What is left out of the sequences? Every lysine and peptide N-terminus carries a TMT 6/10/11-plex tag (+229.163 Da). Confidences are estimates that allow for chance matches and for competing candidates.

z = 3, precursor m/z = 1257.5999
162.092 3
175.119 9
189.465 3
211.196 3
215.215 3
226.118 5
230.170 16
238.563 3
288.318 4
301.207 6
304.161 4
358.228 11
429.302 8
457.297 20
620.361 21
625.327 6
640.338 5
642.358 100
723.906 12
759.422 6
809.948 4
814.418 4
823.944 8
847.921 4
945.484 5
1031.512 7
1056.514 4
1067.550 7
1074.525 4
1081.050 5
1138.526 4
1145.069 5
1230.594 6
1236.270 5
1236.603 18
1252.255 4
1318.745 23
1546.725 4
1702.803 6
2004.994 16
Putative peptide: AGVYPEKDQAENEDGVQENTFSM(+15.99)DPQLER
Confidence: 99%
PTMs: oxidation on M23 | Precursor error: -0.1 ppm | Explained intensity: 84% | Cleavages seen: 17 of 28 | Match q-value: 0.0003 | Precursor neutral mass: 3769.778 Da | Order not fixed by the main ion series: P5-D8, N12-E13, E18-T20, F21-D24, P25-L27
Fragment matches: y5 at 642.358 | b8 at 1318.745 | b4 at 620.361 | b3 at 457.297 | parent-CH4SO^3+ 13C at 1236.603 | b14 at 2004.994 | whole tag at 230.170 | b9^2+ at 723.906 | b2 at 358.228 | y1 at 175.119 | a3 at 429.302 | b11^2+ at 823.944 | b15^2+ at 1031.512 | b1 at 301.207 | y15-CH4SO at 1702.803 | y5-NH3 at 625.327 | b10^2+ at 759.422 | parent-CH4SO^3+ at 1236.270 | b16^2+ at 1081.050 | b13^2+ at 945.484 | int(PQ) at 226.118 | b17^2+ at 1145.069 | y9-CH4SO at 1074.525 | y9 at 1138.526 | y2 at 304.161

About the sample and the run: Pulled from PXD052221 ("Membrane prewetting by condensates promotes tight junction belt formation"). Sample origin: Canis lupus familiaris. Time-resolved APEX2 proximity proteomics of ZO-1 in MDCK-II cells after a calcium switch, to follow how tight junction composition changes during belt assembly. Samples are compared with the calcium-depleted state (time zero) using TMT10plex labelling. Conditions of this sample: strain: MDCK-II. Digestion of the proteins employed trypsin. Acquisition was done on Orbitrap Fusion Lumos.